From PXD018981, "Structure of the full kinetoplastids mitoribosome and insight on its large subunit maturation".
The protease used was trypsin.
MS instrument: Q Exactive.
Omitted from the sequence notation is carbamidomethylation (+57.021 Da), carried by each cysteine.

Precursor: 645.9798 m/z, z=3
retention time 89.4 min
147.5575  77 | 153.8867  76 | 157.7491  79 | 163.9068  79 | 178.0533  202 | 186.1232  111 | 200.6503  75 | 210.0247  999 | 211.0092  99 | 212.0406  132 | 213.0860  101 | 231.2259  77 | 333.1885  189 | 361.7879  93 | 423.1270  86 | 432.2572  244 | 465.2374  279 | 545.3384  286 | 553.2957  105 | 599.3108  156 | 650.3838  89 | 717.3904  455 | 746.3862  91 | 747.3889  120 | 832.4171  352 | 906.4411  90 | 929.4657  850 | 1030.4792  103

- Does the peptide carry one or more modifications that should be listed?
  No.

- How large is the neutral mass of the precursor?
  M = (m/z − 1.00728) × 3 = 1934.918 Da.

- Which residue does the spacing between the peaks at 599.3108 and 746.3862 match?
  The gap amounts to 147.0754; the matching residue is phenylalanine (F) at residue mass 147.0684.

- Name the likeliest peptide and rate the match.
  GKVQADFCTPDGDLVTGR
Confidence: 99%

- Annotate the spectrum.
  - 186.12: b2
- 213.09: int. PD
- 333.19: y3
- 432.26: y4
- 465.24: y9(2+)
- 545.34: y5
- 599.31: b6
- 717.39: y7
- 746.39: b7
- 832.42: y8
- 929.47: y9

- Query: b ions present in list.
  b2, b6 and b7.

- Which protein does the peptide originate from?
  Mitochondrial small ribosomal subunit Rsm22 (C4B63_28g61, A0A2V2VCK5, Trypanosoma cruzi), residues 828 to 845 (other genes whose proteins hold it: 3).